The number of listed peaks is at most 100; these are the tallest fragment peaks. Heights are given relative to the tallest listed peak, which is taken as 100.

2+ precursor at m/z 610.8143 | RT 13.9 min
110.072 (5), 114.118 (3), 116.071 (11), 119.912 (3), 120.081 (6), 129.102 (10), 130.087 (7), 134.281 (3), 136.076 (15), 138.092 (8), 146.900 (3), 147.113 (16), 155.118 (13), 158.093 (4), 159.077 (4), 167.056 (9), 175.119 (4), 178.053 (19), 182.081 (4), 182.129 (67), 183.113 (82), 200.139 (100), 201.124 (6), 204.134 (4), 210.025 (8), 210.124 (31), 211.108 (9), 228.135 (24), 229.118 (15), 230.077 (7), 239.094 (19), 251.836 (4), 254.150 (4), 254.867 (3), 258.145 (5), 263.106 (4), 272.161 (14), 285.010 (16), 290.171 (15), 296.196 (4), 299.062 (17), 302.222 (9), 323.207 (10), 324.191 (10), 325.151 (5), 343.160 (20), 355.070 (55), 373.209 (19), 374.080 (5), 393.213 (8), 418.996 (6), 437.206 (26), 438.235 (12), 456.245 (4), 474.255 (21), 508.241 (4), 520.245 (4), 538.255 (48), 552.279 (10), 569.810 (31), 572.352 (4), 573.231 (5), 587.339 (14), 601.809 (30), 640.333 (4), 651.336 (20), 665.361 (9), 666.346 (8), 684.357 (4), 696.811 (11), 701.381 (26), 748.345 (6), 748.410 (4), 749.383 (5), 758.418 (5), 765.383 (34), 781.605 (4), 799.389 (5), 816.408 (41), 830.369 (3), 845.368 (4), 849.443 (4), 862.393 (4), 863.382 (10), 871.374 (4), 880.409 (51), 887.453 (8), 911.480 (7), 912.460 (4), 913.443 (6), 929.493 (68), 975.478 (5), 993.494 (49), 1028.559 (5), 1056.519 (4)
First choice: QVLDNLTM(ox)E(me)K
Match confidence: 90%
Runners-up: -
Mods: oxidation on M8 and methylation on E9; Calculated monoisotopic mass: 1219.6118 Da; Error: +1.8 ppm; Matched intensity: 59%; Bond coverage: 8 of 9; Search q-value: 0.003; Observed mass: 1219.614 Da
Ions assigned: 129.102 y1-H2O+; 130.087 y1-NH3+; 147.113 y1+; 200.139 a2+; 201.124 int(LD-CO); 210.124 b2-H2O+; 211.108 b2-NH3+; 228.135 b2+; 229.118 int(LD); 230.077 int(DN); 272.161 y2-H2O+; 290.171 y2+; 323.207 b3-H2O+; 324.191 b3-NH3+; 343.160 int(LDN); 373.209 y3-CH4SO+; 437.206 y3+; 438.235 b4-H2O+; 456.245 b4+; 474.255 y4-CH4SO+; 520.245 y4-H2O+; 538.255 y4+; 552.279 b5-H2O+; 587.339 y5-CH4SO+; 601.809 precursor-H2O++; 651.336 y5+; 665.361 b6-H2O+; 666.346 b6-NH3+; 701.381 y6-CH4SO+; 765.383 y6+; 816.408 y7-CH4SO+; 862.393 y7-H2O+; 863.382 y7-NH3+; 880.409 y7+; 913.443 b8-H2O+; 929.493 y8-CH4SO+; 975.478 y8-H2O+; 993.494 y8+; 1028.559 y9-CH4SO+

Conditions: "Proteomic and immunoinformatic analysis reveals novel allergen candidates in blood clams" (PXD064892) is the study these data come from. The digesting enzyme was trypsin. MS/MS acquired on Orbitrap Exploris 240.